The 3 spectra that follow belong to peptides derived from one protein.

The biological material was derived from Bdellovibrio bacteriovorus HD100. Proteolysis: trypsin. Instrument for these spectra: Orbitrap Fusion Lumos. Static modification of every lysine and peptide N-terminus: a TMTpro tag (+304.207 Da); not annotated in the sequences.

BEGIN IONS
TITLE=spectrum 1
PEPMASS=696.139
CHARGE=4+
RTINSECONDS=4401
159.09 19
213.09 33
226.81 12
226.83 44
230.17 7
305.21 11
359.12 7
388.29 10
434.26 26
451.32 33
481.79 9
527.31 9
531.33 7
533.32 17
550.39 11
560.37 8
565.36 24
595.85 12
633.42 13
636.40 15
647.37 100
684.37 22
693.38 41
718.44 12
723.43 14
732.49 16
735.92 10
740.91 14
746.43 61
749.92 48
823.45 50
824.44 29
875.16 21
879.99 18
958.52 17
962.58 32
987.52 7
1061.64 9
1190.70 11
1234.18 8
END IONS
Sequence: SNKDGSSTIFLWNSANK
Certainty: confident
Lower-ranked matches: nothing close
Peak identities: imm W (159.09), intact tag (305.21), y1 (451.32), b4++ (527.31), y2 (565.36), y3 (636.40), b8-H2O++ (684.37), b8++ (693.38), y4 (723.43), b9-H2O++ (740.91), b9++ (749.92), b10++ (823.45), b11++ (879.99)

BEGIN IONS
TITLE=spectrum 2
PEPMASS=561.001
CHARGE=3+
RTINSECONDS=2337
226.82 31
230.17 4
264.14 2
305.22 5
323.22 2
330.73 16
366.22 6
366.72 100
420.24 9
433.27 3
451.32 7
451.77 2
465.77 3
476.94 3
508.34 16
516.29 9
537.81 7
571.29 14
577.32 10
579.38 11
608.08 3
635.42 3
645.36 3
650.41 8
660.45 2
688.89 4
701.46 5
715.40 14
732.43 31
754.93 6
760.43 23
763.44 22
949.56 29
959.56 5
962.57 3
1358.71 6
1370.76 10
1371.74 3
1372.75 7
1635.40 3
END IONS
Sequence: RVGDPTTAAGK
Certainty: confident
Lower-ranked matches: nothing close
Peak identities: intact tag (305.22), b4++ (366.72), y1 (451.32), b6++ (465.77), y2 (508.34), b7++ (516.29), y3 (579.38), y4 (650.41), b4-NH3 (715.40), b4 (732.43), y7 (949.56)

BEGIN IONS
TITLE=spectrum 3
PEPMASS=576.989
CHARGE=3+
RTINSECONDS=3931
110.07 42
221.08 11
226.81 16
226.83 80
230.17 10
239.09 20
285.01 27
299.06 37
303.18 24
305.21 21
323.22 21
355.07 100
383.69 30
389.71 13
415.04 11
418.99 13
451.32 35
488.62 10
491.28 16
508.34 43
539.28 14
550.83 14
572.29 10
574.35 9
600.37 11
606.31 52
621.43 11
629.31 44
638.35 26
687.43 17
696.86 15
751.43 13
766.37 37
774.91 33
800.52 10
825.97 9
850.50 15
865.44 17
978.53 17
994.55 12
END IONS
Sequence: SM(ox)VLLVHGGPWGR
Certainty: confident
Lower-ranked matches: nothing close
Peak identities: imm H (110.07), intact tag (305.21), y7++ (383.69), b2 (539.28), b7++ (550.83), y5 (572.29), b3-CH4SO (574.35), y6 (629.31), b3 (638.35), b4-CH4SO (687.43), b4 (751.43), y7 (766.37), b5-CH4SO (800.52), y8 (865.44), y9 (978.53)

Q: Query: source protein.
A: Dipeptidyl anminopeptidase (Bd2519, Q6MK90).

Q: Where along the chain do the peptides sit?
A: SNKDGSSTIFLWNSANK (202-218), SMVLLVHGGPWGR (408-420), RVGDPTTAAGK (544-554).

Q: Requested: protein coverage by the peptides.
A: covered=41; length=659 residues; coverage=6%